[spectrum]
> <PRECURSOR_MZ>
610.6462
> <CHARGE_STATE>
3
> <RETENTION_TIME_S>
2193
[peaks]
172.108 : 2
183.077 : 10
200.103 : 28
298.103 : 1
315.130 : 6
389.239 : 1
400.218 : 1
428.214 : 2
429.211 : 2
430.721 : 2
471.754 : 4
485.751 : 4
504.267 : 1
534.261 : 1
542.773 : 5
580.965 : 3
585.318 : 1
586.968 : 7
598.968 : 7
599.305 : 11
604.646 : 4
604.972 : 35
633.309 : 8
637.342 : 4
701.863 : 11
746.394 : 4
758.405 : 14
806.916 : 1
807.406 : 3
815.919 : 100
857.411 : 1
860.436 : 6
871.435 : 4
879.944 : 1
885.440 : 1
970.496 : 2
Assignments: 389.239: y3+ +LEK | 504.267: y4+ +D | 633.309: y5+ +E | 746.394: y6+ +I | 860.436: y7+ +N | 430.721: y7++ | 637.342: y11++ | 701.863: y12++ +E | 758.405: y13++ +L | 815.919: y14++ +D | 879.944: y15++ +Q | 586.968: y15+++ | 200.103: b2+ +AQ | 315.130: b3+ +D | 428.214: b4+ +L | 857.411: b8+ | 429.211: b8++ | 970.496: b9+ +L | 485.751: b9++ | 542.773: b10++ +N | 806.916: y14-H2O++ | 807.406: y14-NH3++ | 871.435: y15-NH3++ | 183.077: b2-NH3+ | 298.103: b3-NH3+ | 534.261: b10-NH3++ | 172.108: a2+ | 400.218: a4+ | 604.646: precursor-H2O+++ | 604.972: precursor-NH3+++
Call: AQDLERSGLNIEDLEK, secure
PTMs: none | Formula: C76H128N22O30 | Theoretical neutral mass: 1828.9167 Da | Matched intensity: 91% | Bond coverage: 11 of 15 | Residues whose order the peaks leave open: R6-G8, L14-K16

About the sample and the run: The sample: run type: standard. Fragmentation: HCD. Material: synthetic peptides.